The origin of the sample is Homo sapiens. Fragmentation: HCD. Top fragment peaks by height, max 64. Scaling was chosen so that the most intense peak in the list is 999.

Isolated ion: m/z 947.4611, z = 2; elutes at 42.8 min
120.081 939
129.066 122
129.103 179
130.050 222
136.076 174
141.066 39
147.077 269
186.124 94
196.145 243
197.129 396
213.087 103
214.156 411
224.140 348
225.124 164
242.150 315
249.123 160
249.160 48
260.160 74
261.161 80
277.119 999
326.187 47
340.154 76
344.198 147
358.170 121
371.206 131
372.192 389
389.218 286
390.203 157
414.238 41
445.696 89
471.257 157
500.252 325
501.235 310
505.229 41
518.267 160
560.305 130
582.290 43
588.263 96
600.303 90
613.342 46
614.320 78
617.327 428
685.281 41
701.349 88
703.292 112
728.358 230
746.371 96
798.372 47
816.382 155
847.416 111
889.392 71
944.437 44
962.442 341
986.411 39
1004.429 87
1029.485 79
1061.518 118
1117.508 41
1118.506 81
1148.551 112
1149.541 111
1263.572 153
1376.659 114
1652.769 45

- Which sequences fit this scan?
  QLFEIDSVDTEGKGDIQ, 0.99

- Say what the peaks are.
  y(1) at 147.077 | y(2) at 260.160 | y(5) at 560.305 | y(6) at 617.327 | y(8) at 847.416 | y(9) at 962.442 | y(10) at 1061.518 | y(12) at 1263.572 | y(13) at 1376.659 | y(15) at 1652.769 | b(2) at 242.150 | b(3) at 389.218 | b(4) at 518.267 | b(6) at 746.371 | b(10) at 1148.551 | y(1)-H2O at 129.066 | y(1)-NH3 at 130.050 | y(6)-NH3 at 600.303 | y(9)-H2O at 944.437 | b(2)-H2O at 224.140 | b(2)-NH3 at 225.124 | b(3)-H2O at 371.206 | b(3)-NH3 at 372.192 | b(4)-H2O at 500.252 | b(4)-NH3 at 501.235 | b(5)-H2O at 613.342 | b(5)-NH3 at 614.320 | b(6)-H2O at 728.358 | b(7)-NH3 at 816.382 | b(9)-H2O at 1029.485 | a(2) at 214.156 | int(GK) at 186.124 | int(FE-CO) at 249.123 | int(LF) at 261.161 | int(FE) at 277.119 | int(GKGD) at 358.170 | int(LFE) at 390.203 | int(KGDI) at 414.238 | int(FEID) at 505.229 | immonium F at 120.081

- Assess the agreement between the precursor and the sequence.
  The m/z calculates to 947.4575, so the error is +3.8 ppm.